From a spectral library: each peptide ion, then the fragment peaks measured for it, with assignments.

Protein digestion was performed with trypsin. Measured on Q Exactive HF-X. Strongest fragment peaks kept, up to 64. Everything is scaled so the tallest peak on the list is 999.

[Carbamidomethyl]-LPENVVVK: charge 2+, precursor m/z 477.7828
101.108	43	imm K
102.055	119	imm E
110.071	228	?
116.016	31	?
120.081	464	?
129.066	64	?
129.102	453	y1-H2O
130.086	169	y1-NH3
133.043	59	?
139.086	30	?
143.118	999	a1
147.113	313	y1
155.118	36	?
157.061	44	?
157.133	163	?
175.119	96	?
181.061	34	?
183.113	51	?
183.149	34	?
185.128	88	?
199.071	42	?
199.107	107	?
200.139	75	?
201.123	68	?
209.055	38	?
213.087	119	?
216.098	59	?
216.134	99	?
219.149	107	?
225.098	80	?
226.082	35	?
226.155	105	?
227.066	37	?
233.165	32	?
244.093	47	?
244.165	448	?
246.168	35	?
246.183	36	y2
247.144	47	?
248.160	53	?
249.164	59	?
280.111	45	?
285.168	39	?
288.203	35	?
290.144	45	?
341.145	92	int PEN
345.249	41	y3
357.249	63	?
392.731	168	y7++
398.731	358	?
412.219	40	?
440.213	148	int PENV
459.264	79	?
472.275	50	?
511.289	47	?
539.281	132	int PENVV
558.362	43	y5
569.330	31	?
571.335	32	?
610.313	37	b5
638.351	48	int PENVVV
687.403	82	y6
784.455	426	y7
899.374	39	?
ID confidence: 90%